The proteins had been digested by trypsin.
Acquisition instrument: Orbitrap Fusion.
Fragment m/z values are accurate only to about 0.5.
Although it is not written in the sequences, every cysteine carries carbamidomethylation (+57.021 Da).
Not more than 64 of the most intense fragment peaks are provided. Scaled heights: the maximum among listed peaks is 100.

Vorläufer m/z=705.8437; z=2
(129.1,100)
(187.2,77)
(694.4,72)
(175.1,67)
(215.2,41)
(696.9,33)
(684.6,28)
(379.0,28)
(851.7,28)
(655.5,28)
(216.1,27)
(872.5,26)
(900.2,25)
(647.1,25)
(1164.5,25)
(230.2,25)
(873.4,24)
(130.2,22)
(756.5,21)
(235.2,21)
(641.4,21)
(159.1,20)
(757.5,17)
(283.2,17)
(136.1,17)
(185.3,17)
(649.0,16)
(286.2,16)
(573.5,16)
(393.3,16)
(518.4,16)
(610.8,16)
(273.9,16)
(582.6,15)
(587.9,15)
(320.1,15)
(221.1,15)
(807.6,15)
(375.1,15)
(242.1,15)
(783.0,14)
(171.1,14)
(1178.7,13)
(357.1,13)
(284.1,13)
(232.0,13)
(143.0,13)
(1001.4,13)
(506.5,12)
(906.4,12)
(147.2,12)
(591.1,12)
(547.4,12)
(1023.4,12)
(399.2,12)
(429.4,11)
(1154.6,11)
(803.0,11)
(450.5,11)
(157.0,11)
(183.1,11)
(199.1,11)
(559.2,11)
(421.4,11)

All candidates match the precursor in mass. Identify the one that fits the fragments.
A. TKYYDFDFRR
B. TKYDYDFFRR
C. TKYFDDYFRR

Result: C, TKYFDDYFRR. The b and y ion matches total 5 for A, 5 for B and 8 for C.

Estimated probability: 95%
Fragment matches: y1+ (175.1); parent-H2O++ (696.9); y5++ (379.0); b5+ or y9++ (655.5); b2+ (230.2); y5+ (756.5); y4+ (641.4); immonium Y (136.1); b3+ (393.3); b3-H2O+ (375.1)